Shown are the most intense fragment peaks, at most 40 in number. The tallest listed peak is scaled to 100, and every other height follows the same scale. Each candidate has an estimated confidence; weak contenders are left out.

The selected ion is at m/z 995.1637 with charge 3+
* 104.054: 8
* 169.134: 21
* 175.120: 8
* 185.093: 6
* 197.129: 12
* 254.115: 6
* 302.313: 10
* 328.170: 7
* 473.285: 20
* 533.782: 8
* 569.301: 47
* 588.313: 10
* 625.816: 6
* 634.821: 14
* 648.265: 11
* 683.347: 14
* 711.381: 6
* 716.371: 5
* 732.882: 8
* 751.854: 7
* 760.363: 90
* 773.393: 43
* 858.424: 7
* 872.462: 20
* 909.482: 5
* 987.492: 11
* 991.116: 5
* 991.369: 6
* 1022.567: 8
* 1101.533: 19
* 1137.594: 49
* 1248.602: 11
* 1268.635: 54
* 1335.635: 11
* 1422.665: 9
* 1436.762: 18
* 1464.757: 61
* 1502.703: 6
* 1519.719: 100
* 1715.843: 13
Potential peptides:
* APLRESGPTLDMPVPSSFNDVGQDGQLR (0.99)
Modifications: none; Theoretical neutral mass: 2982.4505 Da; Error: +6.3 ppm; Explained intensity: 96%; Cleavages seen: 18 of 27; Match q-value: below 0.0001; Protein: Beta-glucuronidase (GUSB, A3KMY8); Position in protein: 67-94; Species: Bos taurus
Fragment ions:
imm M: 104.05
PV-CO internal: 169.13
y1: 175.12
PS internal: 185.09
PV internal: 197.13
MPV internal: 328.17
y4: 473.29
b11^2: 569.30
y5: 588.31
b12-H2O^2: 625.82
b12^2: 634.82
PSSFND internal: 648.27
b13^2: 683.35
b7: 711.38
y6: 716.37
b14^2: 732.88
y14-NH3^2: 751.85
y14^2: 760.36
y7: 773.39
y16^2: 858.42
y8: 872.46
b9: 909.48
y9: 987.49
b10: 1022.57
y10: 1101.53
b11: 1137.59
y11: 1248.60
b12: 1268.64
y12: 1335.64
y13: 1422.67
a14: 1436.76
b14: 1464.76
y14-NH3: 1502.70
y14: 1519.72
y16: 1715.84

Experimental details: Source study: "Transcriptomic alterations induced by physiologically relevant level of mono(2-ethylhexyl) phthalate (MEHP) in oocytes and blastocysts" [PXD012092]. Sample source (organism): Bos taurus. Sample conditions: material: in vitro matured oocytes (pool of 200). Digestion of the proteins employed trypsin. These spectra were measured on Q Exactive.